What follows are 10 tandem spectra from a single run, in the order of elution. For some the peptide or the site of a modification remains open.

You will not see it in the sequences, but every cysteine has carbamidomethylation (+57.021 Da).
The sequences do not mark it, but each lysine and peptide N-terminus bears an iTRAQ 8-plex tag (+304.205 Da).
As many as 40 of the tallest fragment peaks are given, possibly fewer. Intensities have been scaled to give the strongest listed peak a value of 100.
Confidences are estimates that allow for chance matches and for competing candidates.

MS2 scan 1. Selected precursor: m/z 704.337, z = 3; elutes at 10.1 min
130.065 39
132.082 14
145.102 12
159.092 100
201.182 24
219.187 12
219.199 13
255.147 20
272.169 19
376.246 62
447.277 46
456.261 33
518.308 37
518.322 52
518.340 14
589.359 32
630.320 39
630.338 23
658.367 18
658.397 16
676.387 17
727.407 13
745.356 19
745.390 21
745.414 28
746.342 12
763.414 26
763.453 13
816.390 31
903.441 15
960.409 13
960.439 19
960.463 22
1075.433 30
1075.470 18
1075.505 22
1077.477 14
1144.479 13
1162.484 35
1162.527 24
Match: AAAASSWSN(deam)GSADSSPSPR
Estimated confidence: 0.90
Chemical formula: C80[13C]7H135N26[15N]O34
Calculated mass: 2109.9870 Da
Peak annotations:
159.092 → W immonium
255.147 → y2-NH3
272.169 → y2
376.246 → b1
456.261 → y4
518.322 → b3
589.359 → b4
630.320 → y6
676.387 → b5
745.356 → y7
745.414 → b6-H2O
763.414 → b6
816.390 → y8
960.439 → y10
1075.470 → y11
1144.479 → y12-H2O
1162.484 → y12

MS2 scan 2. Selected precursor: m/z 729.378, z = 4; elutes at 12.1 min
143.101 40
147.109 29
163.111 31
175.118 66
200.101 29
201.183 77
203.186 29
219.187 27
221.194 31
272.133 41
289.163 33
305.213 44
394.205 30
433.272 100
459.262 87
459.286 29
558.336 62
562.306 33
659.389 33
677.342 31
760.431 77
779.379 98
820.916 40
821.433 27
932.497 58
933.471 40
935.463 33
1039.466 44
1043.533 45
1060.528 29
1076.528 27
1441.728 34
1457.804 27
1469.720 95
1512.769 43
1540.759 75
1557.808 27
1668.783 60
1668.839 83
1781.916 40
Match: QEDGEGRPPQAAQLAQGDTTVGINR via the M+2 peak
Estimated confidence: 0.98
Chemical formula: C113[13C]7H198N39[15N]O44
Calculated mass: 2911.4691 Da
Peak annotations:
175.118 → y1
200.101 → int QA
272.133 → y2-NH3
289.163 → y2
305.213 → tag ion
433.272 → b1
459.262 → y4
558.336 → y5
562.306 → b2
659.389 → y6
677.342 → b3
760.431 → y7
932.497 → y9
1060.528 → y10
1076.528 → b7
1441.728 → a11
1469.720 → b11
1512.769 → a12
1540.759 → b12
1668.839 → b13
1781.916 → b14

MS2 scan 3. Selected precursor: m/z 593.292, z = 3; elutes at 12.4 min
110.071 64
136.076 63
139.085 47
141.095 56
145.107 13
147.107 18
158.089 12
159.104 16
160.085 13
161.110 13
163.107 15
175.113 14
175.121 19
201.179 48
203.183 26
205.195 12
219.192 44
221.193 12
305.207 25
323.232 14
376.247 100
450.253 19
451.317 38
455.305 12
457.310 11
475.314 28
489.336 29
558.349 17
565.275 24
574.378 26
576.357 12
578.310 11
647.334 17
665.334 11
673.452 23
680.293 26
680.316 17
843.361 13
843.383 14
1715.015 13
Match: AISSSNAYN(deam)DQFR
Estimated confidence: 0.99
Chemical formula: C69[13C]7H116N21[15N]O27
Calculated mass: 1776.8585 Da
Organism: Arachis hypogaea
Peak annotations:
136.076 → Y immonium
175.121 → y1
376.247 → b1
450.253 → y3
489.336 → b2
558.349 → b3-H2O
565.275 → y4
576.357 → b3
680.293 → y5
843.361 → y6

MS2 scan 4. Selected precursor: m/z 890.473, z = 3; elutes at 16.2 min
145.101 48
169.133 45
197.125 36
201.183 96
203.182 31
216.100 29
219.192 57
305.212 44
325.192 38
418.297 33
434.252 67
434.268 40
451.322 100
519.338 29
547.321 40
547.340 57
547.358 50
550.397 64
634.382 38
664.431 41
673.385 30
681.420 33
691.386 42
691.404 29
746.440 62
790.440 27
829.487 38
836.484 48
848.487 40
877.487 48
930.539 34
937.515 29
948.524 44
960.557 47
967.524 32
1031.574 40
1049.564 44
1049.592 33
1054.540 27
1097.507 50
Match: LEQATITGGSGNVEATGN(deam)NVK
Estimated confidence: 0.85
Runners-up: LEQATITGGSGNVEATGNN(deam)VK 0.05
The peaks do not settle the modification site.
Chemical formula: C98[13C]14H189N31[15N]2O41
Calculated mass: 2668.4129 Da
Organism: Arachis hypogaea
Peak annotations (first sequence):
216.100 → int TGG
305.212 → tag ion
418.297 → b1
451.322 → y1
519.338 → a2
547.340 → b2
550.397 → y2
664.431 → y3
746.440 → b4
829.487 → b5-H2O
836.484 → y5
937.515 → y6
960.557 → b6

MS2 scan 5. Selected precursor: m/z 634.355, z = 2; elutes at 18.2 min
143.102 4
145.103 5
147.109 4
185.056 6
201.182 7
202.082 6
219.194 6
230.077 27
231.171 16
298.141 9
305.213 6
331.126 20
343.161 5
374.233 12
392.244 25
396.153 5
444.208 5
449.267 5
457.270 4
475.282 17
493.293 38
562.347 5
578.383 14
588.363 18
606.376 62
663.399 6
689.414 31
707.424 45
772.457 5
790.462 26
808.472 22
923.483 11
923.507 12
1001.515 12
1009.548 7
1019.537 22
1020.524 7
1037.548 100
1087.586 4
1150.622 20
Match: STLTTN(deam)NIV
Estimated confidence: 0.80
Runners-up: STLTTNN(deam)IV 0.20
The peaks do not settle the modification site.
Peak annotations (first sequence):
202.082 → int N(deam)N-CO
230.077 → int N(deam)N
231.171 → y2
305.213 → tag ion
331.126 → int TN(deam)N
343.161 → int N(deam)NI
392.244 → b1
444.208 → int TN(deam)NI
475.282 → b2-H2O
493.293 → b2
578.383 → a3
588.363 → b3-H2O
606.376 → b3
689.414 → b4-H2O
707.424 → b4
790.462 → b5-H2O
808.472 → b5
923.507 → b6
1009.548 → a7
1019.537 → b7-H2O
1020.524 → b7-NH3
1037.548 → b7
1150.622 → b8

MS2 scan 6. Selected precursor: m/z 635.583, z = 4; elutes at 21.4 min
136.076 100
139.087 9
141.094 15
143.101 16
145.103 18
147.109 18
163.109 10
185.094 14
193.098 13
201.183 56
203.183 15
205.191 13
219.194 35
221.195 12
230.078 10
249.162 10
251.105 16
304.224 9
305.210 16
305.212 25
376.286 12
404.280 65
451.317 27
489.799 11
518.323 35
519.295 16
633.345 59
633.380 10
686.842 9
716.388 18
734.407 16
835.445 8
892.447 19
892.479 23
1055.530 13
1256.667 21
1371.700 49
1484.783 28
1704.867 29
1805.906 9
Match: VNN(deam)TTGYIDYDRLEEK
Estimated confidence: 0.98
Chemical formula: C97[13C]14H175N27[15N]2O38
Calculated mass: 2538.3063 Da
Peak annotations:
136.076 → Y immonium
230.078 → int NN(deam)
305.212 → tag ion
376.286 → a1
404.280 → b1
451.317 → y1
489.799 → y5++
518.323 → b2
633.345 → b3
716.388 → b4-H2O
734.407 → b4
835.445 → b5
892.479 → b6
1055.530 → b7
1256.667 → y7
1371.700 → y8
1484.783 → y9
1704.867 → y11
1805.906 → y12

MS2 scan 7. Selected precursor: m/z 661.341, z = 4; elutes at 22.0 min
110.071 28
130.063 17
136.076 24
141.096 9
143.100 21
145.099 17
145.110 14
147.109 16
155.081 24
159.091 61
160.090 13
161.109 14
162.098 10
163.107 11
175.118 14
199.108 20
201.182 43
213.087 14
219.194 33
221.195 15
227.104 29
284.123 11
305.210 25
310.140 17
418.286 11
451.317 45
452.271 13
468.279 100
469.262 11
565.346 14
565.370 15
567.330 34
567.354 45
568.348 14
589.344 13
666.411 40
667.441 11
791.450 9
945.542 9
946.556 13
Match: YVVWSN(deam)GPETEQPGPENK via the M+2 peak
Estimated confidence: 0.70
Peak annotations:
136.076 → Y immonium
159.091 → W immonium
284.123 → int GPE
451.317 → y1
468.279 → b1
565.370 → y2
567.354 → b2
666.411 → b3
791.450 → y4
945.542 → y6

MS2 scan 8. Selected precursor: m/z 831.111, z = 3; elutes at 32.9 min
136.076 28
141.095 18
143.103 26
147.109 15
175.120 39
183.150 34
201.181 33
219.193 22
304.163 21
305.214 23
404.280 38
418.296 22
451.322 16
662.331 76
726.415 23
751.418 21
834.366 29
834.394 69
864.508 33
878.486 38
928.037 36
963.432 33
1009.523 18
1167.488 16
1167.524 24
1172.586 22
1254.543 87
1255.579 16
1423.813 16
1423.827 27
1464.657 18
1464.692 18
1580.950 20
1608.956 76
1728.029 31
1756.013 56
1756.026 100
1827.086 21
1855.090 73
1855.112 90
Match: LGMGTNMYPSSALLGQDK
Estimated confidence: 0.40
Runners-up: LGMGTNMYPSASLLGQDK 0.35
Another sequence also explains some of the peaks.
Peak annotations (first sequence):
136.076 → Y immonium
305.214 → tag ion
418.296 → b1
451.322 → y1
751.418 → y4
864.508 → y5
878.486 → b6
1009.523 → b7
1172.586 → b8

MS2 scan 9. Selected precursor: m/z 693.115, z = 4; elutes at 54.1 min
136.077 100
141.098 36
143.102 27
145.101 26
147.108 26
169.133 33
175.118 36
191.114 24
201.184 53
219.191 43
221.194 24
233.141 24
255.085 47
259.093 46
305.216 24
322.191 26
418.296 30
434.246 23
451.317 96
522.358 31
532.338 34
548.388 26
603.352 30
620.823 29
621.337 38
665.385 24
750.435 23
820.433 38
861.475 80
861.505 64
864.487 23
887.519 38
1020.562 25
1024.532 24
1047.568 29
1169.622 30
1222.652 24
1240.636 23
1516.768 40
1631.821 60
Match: VRDETYTAFENIYPVLTEFR via the M+2 peak
Estimated confidence: 0.80
Peak annotations:
136.077 → Y immonium
175.118 → y1
322.191 → y2
620.823 → b8++
861.475 → y7
1024.532 → y8
1169.622 → b7
1222.652 → b8-H2O
1240.636 → b8
1516.768 → b10

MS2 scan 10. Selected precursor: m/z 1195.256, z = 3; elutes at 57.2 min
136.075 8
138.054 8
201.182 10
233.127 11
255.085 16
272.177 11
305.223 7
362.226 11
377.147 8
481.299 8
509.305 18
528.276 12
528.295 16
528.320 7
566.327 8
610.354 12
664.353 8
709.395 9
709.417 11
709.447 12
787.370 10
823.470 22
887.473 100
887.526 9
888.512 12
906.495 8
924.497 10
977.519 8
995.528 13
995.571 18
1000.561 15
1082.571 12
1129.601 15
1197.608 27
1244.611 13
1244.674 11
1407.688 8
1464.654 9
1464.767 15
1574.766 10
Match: GFTVNTASDFNDVVEAFGYDELPYVGGAAPR via the M+1 peak
Estimated confidence: 0.98
Chemical formula: C155[13C]7H236N39[15N]O52
Calculated mass: 3581.7257 Da
Peak annotations:
136.075 → Y immonium
272.177 → y2
377.147 → int DFN
481.299 → a2
509.305 → b2
528.295 → y6
610.354 → b3
709.417 → b4
823.470 → b5
887.473 → y9
906.495 → b6-H2O
924.497 → b6
977.519 → b7-H2O
995.528 → b7
1000.561 → y10
1082.571 → b8
1129.601 → y11
1197.608 → b9
1244.611 → y12
1407.688 → y13

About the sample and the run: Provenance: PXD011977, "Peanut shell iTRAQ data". Organism of origin: Arachis hypogaea. Experimental condition: run type: fraction series; material: shell; extract: high-pH reversed-phase peptide fraction; itraq channels: mixed treatment conditions. Cleaved with trypsin. The peptides were measured on TripleTOF 5600.